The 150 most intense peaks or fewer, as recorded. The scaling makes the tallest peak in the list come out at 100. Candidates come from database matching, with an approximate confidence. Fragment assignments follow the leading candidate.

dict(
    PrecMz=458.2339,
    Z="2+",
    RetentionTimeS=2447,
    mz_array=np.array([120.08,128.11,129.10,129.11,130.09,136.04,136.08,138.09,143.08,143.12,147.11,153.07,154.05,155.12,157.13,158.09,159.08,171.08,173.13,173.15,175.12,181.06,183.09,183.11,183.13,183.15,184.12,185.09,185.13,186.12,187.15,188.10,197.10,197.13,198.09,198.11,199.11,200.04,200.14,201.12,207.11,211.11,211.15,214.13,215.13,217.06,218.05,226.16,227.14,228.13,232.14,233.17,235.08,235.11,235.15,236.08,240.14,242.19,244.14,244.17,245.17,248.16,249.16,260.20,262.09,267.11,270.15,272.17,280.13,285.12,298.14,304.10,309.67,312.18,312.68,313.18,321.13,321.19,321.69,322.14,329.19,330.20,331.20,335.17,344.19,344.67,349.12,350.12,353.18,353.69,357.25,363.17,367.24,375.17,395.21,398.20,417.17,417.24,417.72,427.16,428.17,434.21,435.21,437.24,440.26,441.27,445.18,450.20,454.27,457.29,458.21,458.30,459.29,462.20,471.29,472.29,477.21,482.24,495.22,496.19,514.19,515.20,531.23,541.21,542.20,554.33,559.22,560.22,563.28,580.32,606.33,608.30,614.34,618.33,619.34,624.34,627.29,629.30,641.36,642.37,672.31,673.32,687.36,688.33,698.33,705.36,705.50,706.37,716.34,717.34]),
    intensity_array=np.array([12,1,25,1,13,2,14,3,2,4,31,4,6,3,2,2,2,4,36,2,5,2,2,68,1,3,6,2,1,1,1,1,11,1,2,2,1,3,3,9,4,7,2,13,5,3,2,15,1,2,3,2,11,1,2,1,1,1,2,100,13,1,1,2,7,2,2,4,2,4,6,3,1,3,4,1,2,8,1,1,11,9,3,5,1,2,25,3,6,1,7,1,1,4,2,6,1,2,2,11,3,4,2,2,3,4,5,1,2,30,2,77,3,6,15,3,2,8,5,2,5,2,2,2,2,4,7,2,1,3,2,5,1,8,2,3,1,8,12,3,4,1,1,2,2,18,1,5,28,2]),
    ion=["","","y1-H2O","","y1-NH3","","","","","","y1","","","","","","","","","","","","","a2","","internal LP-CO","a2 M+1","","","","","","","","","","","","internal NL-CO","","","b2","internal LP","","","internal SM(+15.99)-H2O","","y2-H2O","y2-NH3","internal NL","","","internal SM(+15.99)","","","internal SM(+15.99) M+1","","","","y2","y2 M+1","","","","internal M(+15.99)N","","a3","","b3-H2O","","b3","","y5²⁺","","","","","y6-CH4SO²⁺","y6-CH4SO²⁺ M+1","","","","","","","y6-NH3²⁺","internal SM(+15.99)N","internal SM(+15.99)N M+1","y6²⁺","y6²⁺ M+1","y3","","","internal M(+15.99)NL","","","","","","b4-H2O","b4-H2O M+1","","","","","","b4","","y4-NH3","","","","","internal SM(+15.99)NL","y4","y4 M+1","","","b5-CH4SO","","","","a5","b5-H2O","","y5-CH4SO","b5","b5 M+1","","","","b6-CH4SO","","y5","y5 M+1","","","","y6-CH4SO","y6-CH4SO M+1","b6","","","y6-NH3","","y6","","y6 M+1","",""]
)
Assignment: (-17.03)-QVSM(+15.99)NLPK (99%)
Theoretical neutral mass: 914.4532 Da
Error: +0.1 ppm
Explained intensity: 52%
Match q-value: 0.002

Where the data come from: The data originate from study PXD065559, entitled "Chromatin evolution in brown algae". Sample conditions: organism: Undaria pinnatifida; medium: Provasoli enriched seawater; extract: acid-extracted histones, in-gel trypsin digest; method: Orbitrap Astral, data-dependent acquisition. Proteolysis: trypsin. Fragmentation type: HCD.